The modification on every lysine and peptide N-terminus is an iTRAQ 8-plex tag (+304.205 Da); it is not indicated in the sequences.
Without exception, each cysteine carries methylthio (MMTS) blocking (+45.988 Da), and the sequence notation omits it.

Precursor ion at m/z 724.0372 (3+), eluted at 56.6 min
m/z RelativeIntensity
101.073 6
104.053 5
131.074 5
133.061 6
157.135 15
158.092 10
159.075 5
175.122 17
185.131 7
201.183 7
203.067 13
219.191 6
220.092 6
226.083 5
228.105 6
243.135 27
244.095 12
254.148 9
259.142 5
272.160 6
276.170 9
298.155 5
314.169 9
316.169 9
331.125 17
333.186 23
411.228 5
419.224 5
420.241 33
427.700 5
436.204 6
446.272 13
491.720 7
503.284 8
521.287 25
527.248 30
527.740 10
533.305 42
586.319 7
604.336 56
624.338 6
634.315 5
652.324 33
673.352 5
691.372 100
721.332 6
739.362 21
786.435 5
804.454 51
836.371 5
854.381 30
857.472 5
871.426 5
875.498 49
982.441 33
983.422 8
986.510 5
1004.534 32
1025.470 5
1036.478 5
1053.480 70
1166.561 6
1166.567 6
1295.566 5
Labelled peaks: 104.053 (M immonium), 158.092 (y1-NH3), 159.075 (internal SA), 175.122 (y1), 203.067 (internal SD), 243.135 (internal LE), 254.148 (internal ALS-H2O), 259.142 (y2-NH3), 272.160 (internal ALS), 276.170 (y2), 314.169 (internal ALE), 331.125 (internal SDQ), 333.186 (y3), 420.241 (b1), 446.272 (y4), 503.284 (b2-H2O), 521.287 (b2), 533.305 (y5), 586.319 (y6-H2O), 604.336 (y6), 624.338 (a3), 634.315 (b3-H2O), 652.324 (b3), 673.352 (y7-H2O), 691.372 (y7), 739.362 (b4), 786.435 (y8-H2O), 804.454 (y8), 836.371 (b5-H2O), 854.381 (b5), 857.472 (y9-H2O), 875.498 (y9), 982.441 (b6), 986.510 (y10-H2O), 1004.534 (y10), 1053.480 (b7), 1166.567 (b8)
Interpretation: DTMSDQALEALSASLGTR (very high)
Modifications: only the fixed ones
Elemental formula: C82[13C]7H152N25[15N]O34S
Monoisotopic mass: 2169.0890 Da
Precursor mass error: +0.3 ppm
Intensity explained: 80%
Cleavages seen: 17 of 17
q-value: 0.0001
Source protein: Calpastatin (CAST, P20810)
Residues: 284-301
Protein's organism: Homo sapiens
Measured neutral mass: 2169.090 Da

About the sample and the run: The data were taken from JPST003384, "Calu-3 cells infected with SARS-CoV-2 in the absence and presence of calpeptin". Organism(s): Homo sapiens. Sample details: strain: Calu-3; material: cells. Digestion protease: trypsin. Analysis was carried out on TripleTOF 5600.